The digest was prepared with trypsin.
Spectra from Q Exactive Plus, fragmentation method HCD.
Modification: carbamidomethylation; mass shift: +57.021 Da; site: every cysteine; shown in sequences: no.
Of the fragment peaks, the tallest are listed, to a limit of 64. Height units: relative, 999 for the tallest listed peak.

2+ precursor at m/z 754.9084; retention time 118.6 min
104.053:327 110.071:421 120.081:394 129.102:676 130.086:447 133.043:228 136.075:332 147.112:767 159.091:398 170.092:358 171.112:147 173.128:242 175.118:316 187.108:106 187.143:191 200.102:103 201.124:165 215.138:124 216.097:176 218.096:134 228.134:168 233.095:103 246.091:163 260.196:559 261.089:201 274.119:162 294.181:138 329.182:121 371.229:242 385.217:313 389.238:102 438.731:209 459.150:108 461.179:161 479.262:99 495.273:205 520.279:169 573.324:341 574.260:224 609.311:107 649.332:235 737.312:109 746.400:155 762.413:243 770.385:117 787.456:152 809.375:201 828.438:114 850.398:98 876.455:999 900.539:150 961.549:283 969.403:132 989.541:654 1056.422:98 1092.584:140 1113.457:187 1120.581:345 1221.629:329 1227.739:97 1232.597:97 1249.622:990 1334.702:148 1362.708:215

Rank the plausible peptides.
RIN[+0.9840]YTINIMELK
Certainty: fairly confident, 95%

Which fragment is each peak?
b7 876.455 | b10 1249.622 | y1 147.112 | y1-H2O 129.102 | b8 989.541 | y2 260.196 | y1-NH3 130.086 | b9 1120.581 | immonium Y 136.075 | a10 1221.629 | immonium M 104.053 | b3 385.217 | a8 961.549 | b6 762.413 | y3-H2O 371.229 | b5 649.332 | b11 1362.708 | b7²⁺ 438.731 | b8²⁺ 495.273 | int(ME) 261.089 | int(TI-CO) 187.143 | y4 520.279 | int(IN) 228.134 | parent-NH3²⁺ 746.400 | y11-H2O 1334.702 | a9 1092.584 | int(TI) 215.138 | int(TIN) 329.182 | int(ME-CO) 233.095 | y3 389.238 | b10-NH3 1232.597

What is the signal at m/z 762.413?
The peak at m/z 762.413 belongs to b6, i.e. the first 6 residues (RINYTI), charge 1+.

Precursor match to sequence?
Error in ppm: -3.0 (calculated m/z 754.9107).